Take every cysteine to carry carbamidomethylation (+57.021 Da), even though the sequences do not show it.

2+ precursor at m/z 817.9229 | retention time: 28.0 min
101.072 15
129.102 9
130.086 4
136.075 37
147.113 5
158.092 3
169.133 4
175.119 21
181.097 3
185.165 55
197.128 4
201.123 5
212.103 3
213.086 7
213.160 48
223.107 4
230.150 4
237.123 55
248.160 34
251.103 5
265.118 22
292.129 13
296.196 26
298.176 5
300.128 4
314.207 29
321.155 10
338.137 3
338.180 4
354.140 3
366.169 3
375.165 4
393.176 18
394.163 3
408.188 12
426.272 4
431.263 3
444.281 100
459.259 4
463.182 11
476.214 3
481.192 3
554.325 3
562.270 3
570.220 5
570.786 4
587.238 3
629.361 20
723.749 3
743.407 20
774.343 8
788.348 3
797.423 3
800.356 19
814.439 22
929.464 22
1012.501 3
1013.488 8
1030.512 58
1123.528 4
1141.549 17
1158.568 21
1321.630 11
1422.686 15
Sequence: LVTYQTDANGQPVTK
Assignment confidence: 99%
Could also be: -
Modified residues: none
Calculated monoisotopic mass: 1633.8312 Da
Mass error: +0.1 ppm
Bond coverage: 11 of 14
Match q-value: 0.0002
Order not shown by the fragments: L1-V2, G10-Q11, P12-V13
Fragment ions: 101.072 (immonium Q) | 129.102 (y1-H2O) | 130.086 (y1-NH3) | 136.075 (immonium Y) | 147.113 (y1) | 169.133 (internal PV-CO) | 185.165 (a2) | 197.128 (internal PV) | 201.123 (internal VT) | 213.160 (b2) | 230.150 (y2-H2O) | 237.123 (internal TY-CO) | 248.160 (y2) | 265.118 (internal TY) | 292.129 (internal YQ) | 296.196 (b3-H2O) | 298.176 (internal PVT) | 300.128 (internal NGQ) | 314.207 (b3) | 375.165 (internal TYQ-H2O) | 393.176 (internal TYQ) | 426.272 (y4-H2O) | 444.281 (y4) | 459.259 (b4-H2O) | 554.325 (y5-H2O) | 570.786 (y11-H2O^2+) | 629.361 (y6) | 743.407 (y7) | 814.439 (y8) | 929.464 (y9) | 1012.501 (y10-H2O) | 1013.488 (y10-NH3) | 1030.512 (y10) | 1141.549 (y11-NH3) | 1158.568 (y11) | 1321.630 (y12) | 1422.686 (y13)

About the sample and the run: The peptides result from digestion with trypsin. These are HCD spectra acquired on Q Exactive.